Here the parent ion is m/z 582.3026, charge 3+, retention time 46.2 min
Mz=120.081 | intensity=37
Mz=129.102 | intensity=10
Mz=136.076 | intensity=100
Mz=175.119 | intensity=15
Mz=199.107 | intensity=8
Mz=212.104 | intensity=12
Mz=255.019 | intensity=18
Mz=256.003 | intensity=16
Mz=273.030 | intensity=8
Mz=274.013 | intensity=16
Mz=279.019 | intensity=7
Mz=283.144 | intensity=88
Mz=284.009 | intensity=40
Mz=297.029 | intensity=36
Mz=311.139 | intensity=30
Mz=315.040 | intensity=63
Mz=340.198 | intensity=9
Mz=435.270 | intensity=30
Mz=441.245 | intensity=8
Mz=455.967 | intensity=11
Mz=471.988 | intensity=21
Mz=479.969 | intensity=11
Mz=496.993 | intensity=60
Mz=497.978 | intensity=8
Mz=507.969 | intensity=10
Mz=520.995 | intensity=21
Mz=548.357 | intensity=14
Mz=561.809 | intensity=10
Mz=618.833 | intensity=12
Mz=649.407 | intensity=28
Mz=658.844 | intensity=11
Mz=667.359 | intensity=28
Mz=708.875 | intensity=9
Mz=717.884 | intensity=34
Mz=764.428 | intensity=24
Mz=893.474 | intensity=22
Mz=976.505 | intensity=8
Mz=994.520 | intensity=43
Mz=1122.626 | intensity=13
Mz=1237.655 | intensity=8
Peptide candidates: {"YFTPNKTEDTIFLR": "very high"}
Calculated monoisotopic mass: 1743.8832 Da
Error: +1.6 ppm
Matched intensity: 62%
Measured neutral mass: 1743.886 Da
Order not shown by the fragments: Y1-F2, F12-L13
Peak annotations: {"120.081": "F immonium", "136.076": "Y immonium", "175.119": "y1", "199.107": "internal TP", "212.104": "internal PN", "283.144": "a2", "311.139": "b2", "340.198": "internal PNK", "435.270": "y3", "441.245": "internal TPNK", "548.357": "y4", "561.809": "y9++", "618.833": "y10++", "649.407": "y5", "658.844": "y11-NH3++", "667.359": "y11++", "708.875": "y12-H2O++", "717.884": "y12++", "764.428": "y6", "893.474": "y7", "976.505": "y8-H2O", "994.520": "y8", "1122.626": "y9"}

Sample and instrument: Organism(s): Homo sapiens. Dissociation method: HCD.